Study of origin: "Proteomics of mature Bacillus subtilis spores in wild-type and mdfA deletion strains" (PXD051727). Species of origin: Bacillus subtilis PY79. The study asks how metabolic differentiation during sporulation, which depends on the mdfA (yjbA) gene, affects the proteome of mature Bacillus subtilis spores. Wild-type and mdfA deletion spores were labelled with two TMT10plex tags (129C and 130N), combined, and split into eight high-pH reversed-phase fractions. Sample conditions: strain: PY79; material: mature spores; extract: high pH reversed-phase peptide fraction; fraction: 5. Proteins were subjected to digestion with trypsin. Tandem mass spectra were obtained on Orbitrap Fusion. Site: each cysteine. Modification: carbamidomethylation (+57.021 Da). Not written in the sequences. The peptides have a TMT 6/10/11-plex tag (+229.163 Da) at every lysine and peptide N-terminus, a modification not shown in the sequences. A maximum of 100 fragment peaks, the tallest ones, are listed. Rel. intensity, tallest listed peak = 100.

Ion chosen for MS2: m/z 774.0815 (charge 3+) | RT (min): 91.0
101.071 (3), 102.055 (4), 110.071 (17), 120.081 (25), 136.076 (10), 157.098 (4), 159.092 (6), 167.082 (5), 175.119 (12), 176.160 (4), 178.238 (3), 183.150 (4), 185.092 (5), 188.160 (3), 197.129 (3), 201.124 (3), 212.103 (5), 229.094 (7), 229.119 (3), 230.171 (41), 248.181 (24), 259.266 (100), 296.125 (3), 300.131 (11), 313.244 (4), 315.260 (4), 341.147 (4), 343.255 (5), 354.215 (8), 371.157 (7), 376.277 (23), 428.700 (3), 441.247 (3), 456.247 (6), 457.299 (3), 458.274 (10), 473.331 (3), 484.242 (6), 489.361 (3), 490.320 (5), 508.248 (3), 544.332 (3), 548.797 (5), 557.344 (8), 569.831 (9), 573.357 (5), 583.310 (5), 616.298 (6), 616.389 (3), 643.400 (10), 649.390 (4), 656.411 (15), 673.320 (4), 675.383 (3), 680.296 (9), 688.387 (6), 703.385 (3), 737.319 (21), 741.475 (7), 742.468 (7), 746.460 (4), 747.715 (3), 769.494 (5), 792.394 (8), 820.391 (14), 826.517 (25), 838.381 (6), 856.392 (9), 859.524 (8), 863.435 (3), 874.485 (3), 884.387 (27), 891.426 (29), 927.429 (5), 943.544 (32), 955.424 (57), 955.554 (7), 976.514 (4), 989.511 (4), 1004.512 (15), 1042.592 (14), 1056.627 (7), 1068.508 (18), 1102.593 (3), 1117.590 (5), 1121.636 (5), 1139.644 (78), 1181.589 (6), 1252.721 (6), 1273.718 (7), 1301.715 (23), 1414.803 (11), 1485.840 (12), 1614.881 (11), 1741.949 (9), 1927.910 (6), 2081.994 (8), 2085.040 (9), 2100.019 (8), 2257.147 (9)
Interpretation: MM[Oxidation]GDGFAILPSEGIVVSPVR
Confidence in the match: 0.55
Competing matches: M[Oxidation]MGDGFAILPSEGIVVSPVR, 0.45
The site of the modification is ambiguous.
Protein: PTS system glucose-specific EIICBA component (ptsG, P20166)
Protein positions: 575-594
Protein's organism: Bacillus subtilis
Fragment assignments for the leading candidate:
ion	m/z
immonium E	102.055
immonium F	120.081
y1	175.119
intact tag	230.171
y3-NH3	354.215
internal PSEG	371.157
y4-NH3	441.247
y4	458.274
internal PSEGI	484.242
b2	508.248
y5	557.344
internal PSEGIV	583.310
b4-CH4SO	616.298
y6	656.411
b5-CH4SO	673.320
b4	680.296
b5	737.319
y7	769.494
b6-CH4SO	820.391
y8	826.517
a6	856.392
b6	884.387
b7-CH4SO	891.426
a7	927.429
b7	955.424
y9	955.554
b8-CH4SO	1004.512
y10	1042.592
b8	1068.508
b9-CH4SO	1117.590
y11-H2O	1121.636
y11	1139.644
b9	1181.589
y12	1252.721